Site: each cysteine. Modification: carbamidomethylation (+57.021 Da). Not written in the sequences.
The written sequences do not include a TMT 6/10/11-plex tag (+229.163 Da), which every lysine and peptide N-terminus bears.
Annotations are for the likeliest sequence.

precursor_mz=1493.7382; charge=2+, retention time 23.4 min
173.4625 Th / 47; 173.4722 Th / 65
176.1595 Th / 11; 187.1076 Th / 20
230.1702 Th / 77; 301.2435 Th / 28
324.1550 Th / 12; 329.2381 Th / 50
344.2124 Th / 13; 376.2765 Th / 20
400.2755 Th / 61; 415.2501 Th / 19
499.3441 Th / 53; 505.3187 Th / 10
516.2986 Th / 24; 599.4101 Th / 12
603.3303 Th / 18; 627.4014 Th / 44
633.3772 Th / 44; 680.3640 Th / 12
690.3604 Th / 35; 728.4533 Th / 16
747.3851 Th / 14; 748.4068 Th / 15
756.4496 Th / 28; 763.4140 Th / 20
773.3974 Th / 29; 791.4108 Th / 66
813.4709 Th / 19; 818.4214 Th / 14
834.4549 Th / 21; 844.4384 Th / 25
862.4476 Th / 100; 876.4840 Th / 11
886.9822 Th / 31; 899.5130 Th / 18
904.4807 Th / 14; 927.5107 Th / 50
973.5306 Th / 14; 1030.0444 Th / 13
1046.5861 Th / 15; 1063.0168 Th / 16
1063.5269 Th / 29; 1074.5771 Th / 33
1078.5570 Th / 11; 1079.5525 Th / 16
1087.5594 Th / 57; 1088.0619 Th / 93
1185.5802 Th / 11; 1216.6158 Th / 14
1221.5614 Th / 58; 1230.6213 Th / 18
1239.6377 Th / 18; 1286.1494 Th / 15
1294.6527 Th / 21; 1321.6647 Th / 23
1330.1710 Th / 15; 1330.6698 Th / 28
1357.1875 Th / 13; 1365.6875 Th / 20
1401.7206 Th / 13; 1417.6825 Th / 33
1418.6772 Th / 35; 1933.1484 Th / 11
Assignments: 376.28 [y1], 505.32 [y2], 633.38 [y3], 748.41 [y4], 1221.56 [y8], 1417.68 [y10], 1063.02 [y17 2+], 344.21 [b1], 415.25 [b2], 516.30 [b3], 603.33 [b4], 690.36 [b5], 791.41 [b6], 862.45 [b7], 773.40 [b6-H2O], 844.44 [b7-H2O], 763.41 [a6], 834.45 [a7], 324.16 [int PPE], 230.17 [tag ion], 1063.53 [y17 2+ M+1], 1418.68 [y10 M+1]
Top hit: NATSSTAPPEPSSLPVPSCEDQEK
Certainty: secure
Alternative assignments: none
PTMs: only the fixed ones | Calculated monoisotopic mass: 2985.4643 Da | Share of listed intensity explained: 40% | Source protein: Kynurenine formamidase (CTHT_0015770, G0S228) | Protein positions: 72-95 | Measured neutral mass: 2985.462 Da

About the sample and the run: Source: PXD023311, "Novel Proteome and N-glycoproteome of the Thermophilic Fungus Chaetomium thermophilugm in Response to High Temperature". The sample was prepared from Thermochaetoides thermophila. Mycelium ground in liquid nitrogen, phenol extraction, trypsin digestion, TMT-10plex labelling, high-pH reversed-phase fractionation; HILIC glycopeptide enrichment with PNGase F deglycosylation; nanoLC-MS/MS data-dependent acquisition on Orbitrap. Sample details: strain: CGMCC 3.17990; material: mycelium; medium: CCM medium; time: 3 days growth; temperature: 30, 50 and 55 °C mixed in one TMT set; fraction: 2. Digestion of the proteins employed trypsin. Note that the data were acquired on Q Exactive Plus with HCD fragmentation.